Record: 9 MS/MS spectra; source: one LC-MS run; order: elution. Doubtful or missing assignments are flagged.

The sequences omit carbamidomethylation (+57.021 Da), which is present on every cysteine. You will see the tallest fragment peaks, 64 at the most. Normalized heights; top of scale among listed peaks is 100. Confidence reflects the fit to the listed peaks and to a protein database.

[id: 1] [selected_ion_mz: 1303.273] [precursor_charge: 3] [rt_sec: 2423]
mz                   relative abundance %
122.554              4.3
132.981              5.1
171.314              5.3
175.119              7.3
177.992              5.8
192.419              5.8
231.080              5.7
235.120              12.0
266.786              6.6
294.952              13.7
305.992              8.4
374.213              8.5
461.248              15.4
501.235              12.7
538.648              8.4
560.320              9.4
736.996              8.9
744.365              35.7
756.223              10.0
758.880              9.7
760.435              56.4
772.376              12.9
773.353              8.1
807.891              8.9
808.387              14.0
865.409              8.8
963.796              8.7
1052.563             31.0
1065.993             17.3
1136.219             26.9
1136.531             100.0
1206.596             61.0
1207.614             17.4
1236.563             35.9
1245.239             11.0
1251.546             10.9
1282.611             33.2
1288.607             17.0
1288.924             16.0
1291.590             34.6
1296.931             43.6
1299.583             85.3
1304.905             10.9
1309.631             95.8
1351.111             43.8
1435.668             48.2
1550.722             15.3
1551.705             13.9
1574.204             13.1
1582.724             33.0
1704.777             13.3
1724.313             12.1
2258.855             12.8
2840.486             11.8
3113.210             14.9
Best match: TGGIGDSRPPSFHPHAGGGSQENLDNDTETDSLVSAQR as its M+1 isotope (90%)
Elemental formula: C160H248N52O63
Bonds covered: 13 of 37
Peaks accounted for:
b13 1309.631
y25²⁺ 1299.583
y11 1206.596
y7 760.435
y13 1435.668
b27²⁺ 1351.111
prec-H2O³⁺ 1296.931
b25²⁺ 1236.563
b8 744.365
y4 461.248
y14 1550.722
b16²⁺ 13C 808.387
b31²⁺ 1574.204
b15²⁺ 772.376
b6 501.235
HP internal 235.120
y5 560.320
b16²⁺ 807.891
y3 374.213
y1 175.119

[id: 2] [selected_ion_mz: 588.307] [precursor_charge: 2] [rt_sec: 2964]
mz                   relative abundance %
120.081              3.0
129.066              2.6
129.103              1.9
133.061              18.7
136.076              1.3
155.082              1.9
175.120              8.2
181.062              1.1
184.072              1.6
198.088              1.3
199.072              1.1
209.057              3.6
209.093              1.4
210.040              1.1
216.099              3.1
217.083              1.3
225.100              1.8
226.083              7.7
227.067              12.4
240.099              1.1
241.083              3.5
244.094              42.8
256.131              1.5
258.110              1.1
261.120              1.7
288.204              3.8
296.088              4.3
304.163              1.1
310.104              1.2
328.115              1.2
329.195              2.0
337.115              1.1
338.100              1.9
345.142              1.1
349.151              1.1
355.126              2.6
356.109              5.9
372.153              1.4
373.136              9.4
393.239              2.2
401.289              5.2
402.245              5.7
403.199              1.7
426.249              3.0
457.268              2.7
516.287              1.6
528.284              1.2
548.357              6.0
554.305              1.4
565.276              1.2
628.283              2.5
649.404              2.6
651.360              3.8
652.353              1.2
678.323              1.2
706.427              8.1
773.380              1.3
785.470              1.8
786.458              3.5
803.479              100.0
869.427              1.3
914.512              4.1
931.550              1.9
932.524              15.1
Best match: DQQ(deam)PGTFLLR (99%)
Elemental formula: C52H82N14O17
Bonds covered: 8 of 9
Peaks accounted for:
y7 803.479
b2 244.094
y8 932.524
b2-NH3 227.067
b3 373.136
y1 175.120
y6 706.427
b2-H2O 226.083
y4 548.357
b3-NH3 356.109
y7²⁺ 402.245
y3 401.289
y8-H2O 914.512
y2 288.204
y7-NH3 786.458
a2 216.099
imm F 120.081
y5 649.404
b3-H2O 355.126
y7-H2O²⁺ 393.239
PG internal 155.082
y7-H2O 785.470
PGTF internal 403.199
PGTFL internal 516.287
PGT internal 256.131
QQ(deam) internal 258.110
a3 345.142

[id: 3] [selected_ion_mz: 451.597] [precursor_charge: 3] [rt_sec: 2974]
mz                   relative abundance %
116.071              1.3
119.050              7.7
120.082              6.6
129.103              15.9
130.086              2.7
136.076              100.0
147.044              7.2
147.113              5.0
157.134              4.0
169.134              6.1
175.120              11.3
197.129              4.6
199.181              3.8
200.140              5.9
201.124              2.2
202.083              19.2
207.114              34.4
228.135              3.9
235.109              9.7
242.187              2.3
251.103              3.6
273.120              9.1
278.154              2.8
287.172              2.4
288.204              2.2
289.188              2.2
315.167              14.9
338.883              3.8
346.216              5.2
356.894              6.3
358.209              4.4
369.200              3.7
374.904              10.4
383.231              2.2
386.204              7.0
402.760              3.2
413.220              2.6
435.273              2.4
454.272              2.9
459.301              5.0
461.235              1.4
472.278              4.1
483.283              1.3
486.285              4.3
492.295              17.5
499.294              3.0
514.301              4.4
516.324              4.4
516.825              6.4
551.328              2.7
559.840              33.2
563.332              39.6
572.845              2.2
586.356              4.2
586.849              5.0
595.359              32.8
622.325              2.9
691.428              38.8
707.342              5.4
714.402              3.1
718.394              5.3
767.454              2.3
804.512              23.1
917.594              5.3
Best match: YASNLLKAGFIR (99%)
Elemental formula: C63H101N17O16
Bonds covered: 11 of 11
Peaks accounted for:
imm Y 136.076
y5 563.332
y6 691.428
a2 207.114
y10²⁺ 559.840
y11²⁺ 595.359
y7 804.512
SN internal 202.083
y4 492.295
SNL internal 315.167
y1 175.120
b2 235.109
ASN internal 273.120
ASNL internal 386.204
imm F 120.082
KA internal 200.140
y8 917.594
y6²⁺ 346.216
y11-NH3²⁺ 586.849
y8²⁺ 459.301
y9²⁺ 516.324
y11-H2O²⁺ 586.356
NL internal 228.135
y7²⁺ 402.760
y10-NH3²⁺ 551.328
y3 435.273
LK internal 242.187
y2 288.204

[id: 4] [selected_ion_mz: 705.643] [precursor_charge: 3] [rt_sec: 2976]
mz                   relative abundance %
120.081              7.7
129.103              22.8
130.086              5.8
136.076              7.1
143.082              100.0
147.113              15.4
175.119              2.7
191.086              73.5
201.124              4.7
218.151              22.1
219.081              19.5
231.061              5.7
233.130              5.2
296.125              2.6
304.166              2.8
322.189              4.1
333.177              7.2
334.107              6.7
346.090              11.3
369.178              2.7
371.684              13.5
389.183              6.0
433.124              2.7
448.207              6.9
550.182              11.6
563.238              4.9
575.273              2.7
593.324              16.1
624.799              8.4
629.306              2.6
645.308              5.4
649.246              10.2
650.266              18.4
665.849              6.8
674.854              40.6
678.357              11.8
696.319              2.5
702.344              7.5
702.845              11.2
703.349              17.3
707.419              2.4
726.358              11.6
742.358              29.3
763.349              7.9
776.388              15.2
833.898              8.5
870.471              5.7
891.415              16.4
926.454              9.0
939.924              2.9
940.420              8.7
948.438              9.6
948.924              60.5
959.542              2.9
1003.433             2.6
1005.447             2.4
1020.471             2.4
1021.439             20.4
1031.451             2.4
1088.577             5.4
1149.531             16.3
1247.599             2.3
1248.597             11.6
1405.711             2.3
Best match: SMDDDFGVVKEEISDDN(deam)AK (99%)
Elemental formula: C87H135N21O38S
Bonds covered: 15 of 18
Peaks accounted for:
a2 191.086
y17²⁺ 948.924
y1-H2O 129.103
y2 218.151
y9 1021.439
b2 219.081
y6 650.266
y13²⁺ 13C 703.349
y16²⁺ 891.415
y10 1149.531
y1 147.113
y14²⁺ 776.388
y11 1248.597
DDD internal 346.090
y13²⁺ 702.845
y17-NH3²⁺ 940.420
y15²⁺ 833.898
y11²⁺ 624.799
y7 763.349
imm F 120.081
y3 333.177
y4 448.207
b3 334.107
y1-NH3 130.086
DD internal 231.061
y5 563.238
y2-NH3 201.124
y17-H2O²⁺ 939.924
FGV internal 304.166
SDDN(deam) internal 433.124
y10²⁺ 575.273
y9-H2O 1003.433
y18-H2O²⁺ 1005.447

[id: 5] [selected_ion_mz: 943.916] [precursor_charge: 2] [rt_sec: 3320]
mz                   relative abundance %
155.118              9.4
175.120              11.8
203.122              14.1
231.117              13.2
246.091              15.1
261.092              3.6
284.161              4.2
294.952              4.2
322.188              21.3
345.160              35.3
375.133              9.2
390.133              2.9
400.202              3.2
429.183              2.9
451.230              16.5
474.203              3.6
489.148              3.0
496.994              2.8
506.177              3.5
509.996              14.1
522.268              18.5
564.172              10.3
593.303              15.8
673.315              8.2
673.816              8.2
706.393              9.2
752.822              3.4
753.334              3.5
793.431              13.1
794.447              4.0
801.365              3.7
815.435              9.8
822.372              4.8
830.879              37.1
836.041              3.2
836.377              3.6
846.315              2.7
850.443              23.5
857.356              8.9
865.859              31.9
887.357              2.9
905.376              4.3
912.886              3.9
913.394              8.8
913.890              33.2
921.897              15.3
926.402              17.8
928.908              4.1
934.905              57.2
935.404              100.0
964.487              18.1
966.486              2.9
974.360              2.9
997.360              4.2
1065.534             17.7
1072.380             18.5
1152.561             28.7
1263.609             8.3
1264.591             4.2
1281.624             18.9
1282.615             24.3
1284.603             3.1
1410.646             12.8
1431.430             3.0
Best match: VMNMEESTNGSLAAEFR as its M+1 isotope (70%) or VMN(deam)MEESTNGSLAAEFR (20%)
Peaks accounted for for the leading candidate:
prec-NH3²⁺ 13C 935.404
prec-NH3²⁺ 934.905
b3 345.160
y11 1152.561
y8 850.443
y2 322.188
y4 522.268
y9 964.487
y10 1065.534
y3 451.230
y5 593.303
MN internal 246.091
a2 203.122
b2 231.117
y7 793.431
y13 1410.646
y1 175.120
NME internal 375.133
y6 706.393
y12-H2O 1263.609
y12-NH3 1264.591
ME internal 261.092
MNME internal 506.177
MEE internal 390.133

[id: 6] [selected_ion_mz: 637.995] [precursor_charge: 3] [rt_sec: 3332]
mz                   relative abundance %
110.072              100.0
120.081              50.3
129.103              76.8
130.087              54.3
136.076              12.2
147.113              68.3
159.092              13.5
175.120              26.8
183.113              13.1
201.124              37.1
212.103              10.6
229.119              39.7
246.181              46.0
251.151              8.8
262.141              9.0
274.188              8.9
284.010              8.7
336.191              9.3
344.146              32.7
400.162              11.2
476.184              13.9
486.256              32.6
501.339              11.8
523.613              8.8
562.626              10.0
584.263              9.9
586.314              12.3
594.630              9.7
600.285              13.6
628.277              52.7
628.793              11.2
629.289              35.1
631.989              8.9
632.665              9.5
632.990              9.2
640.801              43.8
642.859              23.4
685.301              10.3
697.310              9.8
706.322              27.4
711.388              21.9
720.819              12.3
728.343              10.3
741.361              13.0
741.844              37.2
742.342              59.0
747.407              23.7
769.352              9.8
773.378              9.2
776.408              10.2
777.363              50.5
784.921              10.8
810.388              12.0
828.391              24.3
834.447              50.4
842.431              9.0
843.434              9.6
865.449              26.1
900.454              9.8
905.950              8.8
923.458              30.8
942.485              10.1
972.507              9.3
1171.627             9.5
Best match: LDDFHLSIHSDMAAIVK (99%)
Elemental formula: C85H134N22O26S
Bonds covered: 15 of 16
Peaks accounted for:
imm H 110.072
y1-H2O 129.103
y1 147.113
b13²⁺ 13C 742.342
y1-NH3 130.087
b5 628.277
b14²⁺ 777.363
y8 834.447
imm F 120.081
y2 246.181
b11²⁺ 640.801
b2 229.119
b13²⁺ 741.844
a2 201.124
b3 344.146
y9²⁺ 486.256
b8-H2O 923.458
b12²⁺ 706.322
b7 828.391
y7 747.407
y12²⁺ 642.859
y13²⁺ 711.388
a5 600.285
b6 741.361
y11²⁺ 586.314
b7-H2O 810.388
y5 501.339
DFH internal 400.162
y14²⁺ 784.921
y14-NH3²⁺ 776.408
b12-H2O²⁺ 697.310
y11 1171.627
y15²⁺ 842.431
prec-H2O³⁺ 631.989
y14³⁺ 523.613
HL internal 251.151

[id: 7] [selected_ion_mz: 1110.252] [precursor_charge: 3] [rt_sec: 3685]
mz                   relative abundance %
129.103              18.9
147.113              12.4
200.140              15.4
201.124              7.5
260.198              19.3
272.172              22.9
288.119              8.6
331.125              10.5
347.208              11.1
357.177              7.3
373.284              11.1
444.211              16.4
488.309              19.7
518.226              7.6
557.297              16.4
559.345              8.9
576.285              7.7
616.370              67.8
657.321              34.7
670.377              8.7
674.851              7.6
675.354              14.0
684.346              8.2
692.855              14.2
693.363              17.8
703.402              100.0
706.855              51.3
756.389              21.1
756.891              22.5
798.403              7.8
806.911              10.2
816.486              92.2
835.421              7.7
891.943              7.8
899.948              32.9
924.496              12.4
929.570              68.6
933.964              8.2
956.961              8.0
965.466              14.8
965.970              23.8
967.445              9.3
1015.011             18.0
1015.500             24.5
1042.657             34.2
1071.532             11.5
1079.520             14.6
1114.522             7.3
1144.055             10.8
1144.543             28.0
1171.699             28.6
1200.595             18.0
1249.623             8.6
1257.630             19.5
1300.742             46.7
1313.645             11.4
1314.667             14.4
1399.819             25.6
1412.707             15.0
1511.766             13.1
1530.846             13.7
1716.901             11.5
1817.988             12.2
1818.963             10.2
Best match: AKFPEHTIM(ox)AGNVVTGEMVEELILSGADIIK (99%)
Elemental formula: C147H242N36O47S2
Bonds covered: 23 of 30
Peaks accounted for:
y7 703.402
y8 816.486
y9 929.570
y6 616.370
b13²⁺ 706.855
y12 1300.742
b12²⁺ 657.321
y10 1042.657
b17²⁺ 899.948
y11 1171.699
y13 1399.819
b18²⁺ 13C 965.970
b14²⁺ 13C 756.891
b14²⁺ 756.389
y4 488.309
y2 260.198
y1-H2O 129.103
b19²⁺ 1015.011
b22²⁺ 1200.595
b2 200.140
b13 1412.707
b18²⁺ 965.466
b20²⁺ 1079.520
y14 1530.846
b14 1511.766
y1 147.113
b8 924.496
b9 1071.532
y16 1716.901
b12 1313.645
b3 347.208
y3 373.284
b21²⁺ 1144.055
SGAD internal 331.125
b15²⁺ 806.911
y5 559.345
TGE internal 288.119
b18-NH3²⁺ 956.961
b15-NH3²⁺ 798.403
b16²⁺ 835.421
VT internal 201.124
GADI internal 357.177

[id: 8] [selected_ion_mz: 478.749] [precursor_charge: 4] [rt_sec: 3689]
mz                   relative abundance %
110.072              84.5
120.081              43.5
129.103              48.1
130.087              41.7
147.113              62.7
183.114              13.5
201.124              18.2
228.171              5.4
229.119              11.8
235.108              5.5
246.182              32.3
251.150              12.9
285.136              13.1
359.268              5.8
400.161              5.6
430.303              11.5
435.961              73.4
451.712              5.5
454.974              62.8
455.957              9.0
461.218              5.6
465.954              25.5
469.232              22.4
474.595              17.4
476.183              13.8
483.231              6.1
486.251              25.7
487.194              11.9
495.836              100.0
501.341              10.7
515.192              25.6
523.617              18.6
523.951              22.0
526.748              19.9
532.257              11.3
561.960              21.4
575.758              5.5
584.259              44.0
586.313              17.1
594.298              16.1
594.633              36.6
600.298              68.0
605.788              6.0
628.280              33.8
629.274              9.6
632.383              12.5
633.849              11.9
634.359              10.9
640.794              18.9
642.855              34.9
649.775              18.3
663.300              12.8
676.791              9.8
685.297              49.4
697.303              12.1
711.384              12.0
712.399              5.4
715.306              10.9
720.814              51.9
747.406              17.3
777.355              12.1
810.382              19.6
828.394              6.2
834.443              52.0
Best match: LDDFHLSIHSDMAAIVK (99%)
Elemental formula: C85H134N22O26S
Bonds covered: 16 of 16
Peaks accounted for:
imm H 110.072
y16³⁺ 600.298
y1 147.113
y8 834.443
y1-H2O 129.103
imm F 120.081
y1-NH3 130.087
y12²⁺ 642.855
b5 628.280
y2 246.182
y9²⁺ 486.251
DDFH internal 515.192
y14³⁺ 13C 523.951
y15³⁺ 561.960
b7-H2O 810.382
b11²⁺ 640.794
y14³⁺ 523.617
a2 201.124
y13³⁺ 474.595
y7 747.406
y11²⁺ 586.313
FH internal 285.136
HL internal 251.150
y6 632.383
b14²⁺ 777.355
y13²⁺ 711.384
y12-H2O²⁺ 633.849
b2 229.119
y4 430.303
y5 501.341
b7 828.394
y3 359.268
DFH internal 400.161
y2-H2O 228.171

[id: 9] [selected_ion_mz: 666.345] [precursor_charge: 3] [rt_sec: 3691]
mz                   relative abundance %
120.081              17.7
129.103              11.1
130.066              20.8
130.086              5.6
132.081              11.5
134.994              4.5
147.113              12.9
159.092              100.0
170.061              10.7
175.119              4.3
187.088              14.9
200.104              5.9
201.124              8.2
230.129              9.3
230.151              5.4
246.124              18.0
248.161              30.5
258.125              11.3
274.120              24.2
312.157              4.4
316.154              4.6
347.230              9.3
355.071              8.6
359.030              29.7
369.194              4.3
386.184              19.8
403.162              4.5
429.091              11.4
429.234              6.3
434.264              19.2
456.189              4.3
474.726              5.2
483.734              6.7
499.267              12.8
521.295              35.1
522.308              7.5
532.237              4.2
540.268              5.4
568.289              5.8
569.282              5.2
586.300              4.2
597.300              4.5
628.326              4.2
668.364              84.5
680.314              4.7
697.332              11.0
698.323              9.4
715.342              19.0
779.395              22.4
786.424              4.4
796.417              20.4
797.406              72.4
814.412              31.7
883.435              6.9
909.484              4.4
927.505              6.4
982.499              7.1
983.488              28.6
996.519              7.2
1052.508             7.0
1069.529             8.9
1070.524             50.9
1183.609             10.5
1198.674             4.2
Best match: WAQLSEVLSWQ(deam)FSSVTK (99%)
Elemental formula: C93H137N21O28
Bonds covered: 15 of 16
Peaks accounted for:
imm W 159.092
y6 668.364
y7 797.406
y9 1070.524
y5 521.295
b7 814.412
y2 248.161
y8 983.488
SW internal 274.120
y7-H2O 779.395
b3 386.184
y4 434.264
b6 715.342
SW-CO internal 246.124
imm F 120.081
y1 147.113
b4 499.267
b2 258.125
y1-H2O 129.103
b6-H2O 697.332
y10 1183.609
b6-NH3 698.323
a2 230.129
y3 347.230
LS internal 201.124
b9-H2O 996.519
y9-H2O 1052.508
y8-NH3²⁺ 483.734
b8 927.505
LSEV internal 429.234
AQ internal 200.104
b5-H2O 568.289
y1-NH3 130.086
y2-H2O 230.151
SEV internal 316.154
SWQ(deam) internal 403.162
b8-H2O 909.484
b5 586.300

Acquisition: The origin of the sample is Homo sapiens. Digest: trypsin. Which fragmentation method? HCD.